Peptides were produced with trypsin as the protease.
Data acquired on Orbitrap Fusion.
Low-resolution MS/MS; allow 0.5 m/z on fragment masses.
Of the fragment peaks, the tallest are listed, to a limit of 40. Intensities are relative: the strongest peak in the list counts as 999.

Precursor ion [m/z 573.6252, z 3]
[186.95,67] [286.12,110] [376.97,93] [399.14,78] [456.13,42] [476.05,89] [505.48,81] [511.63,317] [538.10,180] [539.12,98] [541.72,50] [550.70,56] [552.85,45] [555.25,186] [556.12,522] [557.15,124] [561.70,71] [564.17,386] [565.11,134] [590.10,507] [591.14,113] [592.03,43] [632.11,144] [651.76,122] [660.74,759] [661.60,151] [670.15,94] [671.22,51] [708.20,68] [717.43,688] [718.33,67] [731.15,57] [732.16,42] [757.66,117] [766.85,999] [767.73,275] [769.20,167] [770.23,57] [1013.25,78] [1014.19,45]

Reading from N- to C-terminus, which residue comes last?
Lysine (K).

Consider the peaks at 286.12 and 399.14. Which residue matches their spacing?
A difference of 113.02 is observed; it matches leucine or isoleucine (L/I), residue mass 113.08.

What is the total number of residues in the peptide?
Residue count: 16.

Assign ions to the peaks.
660.74 y12++, 717.43 y13++, 766.85 y14++, 511.63 y14+++, 186.95 b2, 286.12 b3, 399.14 b4, 564.17 b11++, 651.76 y12-H2O++, 555.25 b11-H2O++ or b11-NH3++, 632.11 y11++ or b12++

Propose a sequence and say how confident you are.
SVVLGGTFDHLHDGHK
Assignment confidence: 0.99